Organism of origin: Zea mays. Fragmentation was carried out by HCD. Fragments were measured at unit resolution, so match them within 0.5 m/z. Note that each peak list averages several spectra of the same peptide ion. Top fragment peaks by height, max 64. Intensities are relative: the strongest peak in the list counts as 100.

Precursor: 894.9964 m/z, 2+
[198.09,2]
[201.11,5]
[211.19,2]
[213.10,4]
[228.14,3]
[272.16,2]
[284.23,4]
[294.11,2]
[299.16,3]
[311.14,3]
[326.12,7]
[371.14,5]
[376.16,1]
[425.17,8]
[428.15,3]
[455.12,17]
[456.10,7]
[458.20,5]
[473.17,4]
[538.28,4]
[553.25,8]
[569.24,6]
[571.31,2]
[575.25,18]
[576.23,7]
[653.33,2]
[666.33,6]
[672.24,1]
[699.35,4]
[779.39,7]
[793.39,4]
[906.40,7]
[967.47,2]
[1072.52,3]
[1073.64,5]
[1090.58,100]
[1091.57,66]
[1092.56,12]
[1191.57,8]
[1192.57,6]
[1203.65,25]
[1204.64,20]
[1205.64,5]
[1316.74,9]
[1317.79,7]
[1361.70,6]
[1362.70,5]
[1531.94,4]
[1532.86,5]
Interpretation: EQSQLLPTLLIQYSR (0.99)
Matched intensity: 65%
Bond coverage: 7 of 14
Order not shown by the fragments: E1-Q2, S3-Q4, P7-L10, Y13-R15
Matched peaks: 425.17: y3, 553.25: y4, 666.33: y5, 1090.58: y9, 1203.65: y10, 1316.74: y11, 1531.94: y13, 473.17: b4, 699.35: b6, 1072.52: y9-H2O, 1073.64: y9-NH3, 455.12: b4-H2O, 569.24: b5-NH3, 1091.57: y9 M+1, 1204.64: y10 M+1, 1317.79: y11 M+1